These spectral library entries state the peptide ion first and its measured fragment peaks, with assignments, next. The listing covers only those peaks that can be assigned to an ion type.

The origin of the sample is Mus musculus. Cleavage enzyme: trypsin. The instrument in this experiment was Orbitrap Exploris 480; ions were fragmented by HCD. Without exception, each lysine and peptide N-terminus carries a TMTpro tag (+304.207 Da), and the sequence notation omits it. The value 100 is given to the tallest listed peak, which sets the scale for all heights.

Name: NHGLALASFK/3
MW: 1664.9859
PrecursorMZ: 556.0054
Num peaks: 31
120.082 5 imm. F
143.119 1 internal GL-CO
157.135 3 internal LA-CO
171.114 2 internal GL
185.130 3 internal LA
195.089 1 internal HG
242.151 2 internal GLA
270.150 2 b2-NH3^2
278.664 32 b2^2
298.661 4 b3-NH3^2
305.216 3 whole tag
307.175 100 b3^2
355.204 3 b4-NH3^2
363.717 42 b4^2
390.230 1 b5-H2O^2
390.723 2 b5-NH3^2
399.236 42 b5^2
419.260 14 b1
451.323 19 y1
455.778 2 b6^2
528.324 2 a2
598.393 11 y2
613.342 11 b3
685.425 18 y3
698.432 1 a4
726.426 3 b4
738.453 1 y4-H2O
756.463 16 y4
797.465 4 b5
869.548 4 y5
940.584 3 y6
Assignment confidence: very high

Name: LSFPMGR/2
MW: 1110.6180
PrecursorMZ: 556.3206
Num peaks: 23
120.081 37 imm. F
158.093 27 y1-NH3
175.120 69 y1
215.115 15 y2-NH3
232.142 16 y2
286.124 10 internal PMG
305.216 11 whole tag
332.162 9 internal SFP
346.157 11 y3-NH3
363.183 5 y3
390.306 15 a1
418.301 34 b1
443.210 100 y4-NH3
460.236 46 y4
487.323 17 b2-H2O
505.334 47 b2
590.280 16 y5-NH3
607.305 19 y5
624.408 21 a3
634.391 15 b3-H2O
652.403 84 b3
694.338 30 y6
880.500 10 b5
Assignment confidence: very high